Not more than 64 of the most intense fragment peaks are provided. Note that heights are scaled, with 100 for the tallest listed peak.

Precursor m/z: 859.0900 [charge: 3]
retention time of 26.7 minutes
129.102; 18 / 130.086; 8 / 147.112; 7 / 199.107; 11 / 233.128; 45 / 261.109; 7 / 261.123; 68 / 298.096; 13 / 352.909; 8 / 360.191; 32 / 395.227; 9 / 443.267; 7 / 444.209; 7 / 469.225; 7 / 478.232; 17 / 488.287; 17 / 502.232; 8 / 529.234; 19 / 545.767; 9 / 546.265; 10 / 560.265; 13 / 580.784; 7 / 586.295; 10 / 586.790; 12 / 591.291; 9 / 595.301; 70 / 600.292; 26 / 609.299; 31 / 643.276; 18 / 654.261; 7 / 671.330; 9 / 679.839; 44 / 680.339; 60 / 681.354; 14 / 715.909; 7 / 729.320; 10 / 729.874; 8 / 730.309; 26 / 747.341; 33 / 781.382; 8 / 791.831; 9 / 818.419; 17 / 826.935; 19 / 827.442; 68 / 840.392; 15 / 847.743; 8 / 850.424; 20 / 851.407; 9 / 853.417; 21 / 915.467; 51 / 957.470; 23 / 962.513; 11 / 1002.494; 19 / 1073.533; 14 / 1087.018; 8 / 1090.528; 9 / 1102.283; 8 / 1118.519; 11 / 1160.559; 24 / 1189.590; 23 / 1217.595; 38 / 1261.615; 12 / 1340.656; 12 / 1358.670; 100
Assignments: y13 1358.670 | int(PY) 261.123 | y13(2+) 13C 680.339 | y8 915.467 | int(PY-CO) 233.128 | y13(2+) 679.839 | b10 1217.595 | int(PYV) 360.191 | b10(2+) 609.299 | b6 730.309 | b10-H2O(2+) 600.292 | y11 1160.559 | a10 1189.590 | prec-NH3(3+) 853.417 | y16-H2O(2+) 850.424 | y9 1002.494 | b4 529.234 | b5 643.276 | y1-H2O 129.102 | y7 818.419 | b8(2+) 478.232 | int(KPYV) 488.287 | b7-H2O 840.392 | y6 681.354 | y10 1073.533 | y13-H2O 1340.656 | y12 1261.615 | b9 1118.519 | int(PT) 199.107 | a9 1090.528 | y3 395.227 | y13-NH3(2+) 671.330 | y1-NH3 130.086 | y11(2+) 580.784 | int(PTSAS) 444.209 | y1 147.112 | b8-H2O(2+) 469.225
Suggested sequence: QREDNSKPYVPTSASPHTNATFK
Probability correct: 99%
PTMs: none
Backbone bonds with an ion: 15 of 22
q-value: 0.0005
Measured neutral mass: 2574.248 Da
Stretches of unproven order: Q1-D4, K7-P8, T18-A20, T21-F22

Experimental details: Proteins were proteolysed with trypsin. Mass spectrometer: Orbitrap Fusion.